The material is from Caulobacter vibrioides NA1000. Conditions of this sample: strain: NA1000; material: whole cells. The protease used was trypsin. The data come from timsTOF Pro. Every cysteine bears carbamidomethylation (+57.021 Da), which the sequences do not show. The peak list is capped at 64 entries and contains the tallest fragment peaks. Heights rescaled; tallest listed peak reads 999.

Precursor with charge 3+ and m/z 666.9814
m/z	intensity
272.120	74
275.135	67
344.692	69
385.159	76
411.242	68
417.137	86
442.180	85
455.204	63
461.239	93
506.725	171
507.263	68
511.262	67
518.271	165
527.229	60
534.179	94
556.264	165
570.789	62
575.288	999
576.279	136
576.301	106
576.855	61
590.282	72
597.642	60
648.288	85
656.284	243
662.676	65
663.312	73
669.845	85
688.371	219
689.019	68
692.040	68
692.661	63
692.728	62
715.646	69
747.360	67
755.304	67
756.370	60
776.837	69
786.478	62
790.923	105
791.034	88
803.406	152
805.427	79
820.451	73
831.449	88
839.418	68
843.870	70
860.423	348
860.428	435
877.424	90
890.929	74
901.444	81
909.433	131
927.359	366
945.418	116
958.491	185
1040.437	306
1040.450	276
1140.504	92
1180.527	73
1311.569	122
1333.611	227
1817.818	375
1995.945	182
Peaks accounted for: y(4)+ = 461.239 | y(5)+ +G = 518.271 | y(6)+ +G = 575.288 | y(7)+ +I = 688.371 | y(7)++ = 344.692 | y(8)+ +D = 803.406 | y(9)+ +G = 860.423 | y(17)++ = 790.923 | b(10)+ = 927.359 | b(11)+ +L = 1040.450 | b(14)+ +VGD = 1311.569 | b(14)++ = 656.284 | y(18)-H2O++ = 839.418
Assignment: MDGN(deam)HSGGLGLVGDIGGTNAR [80%]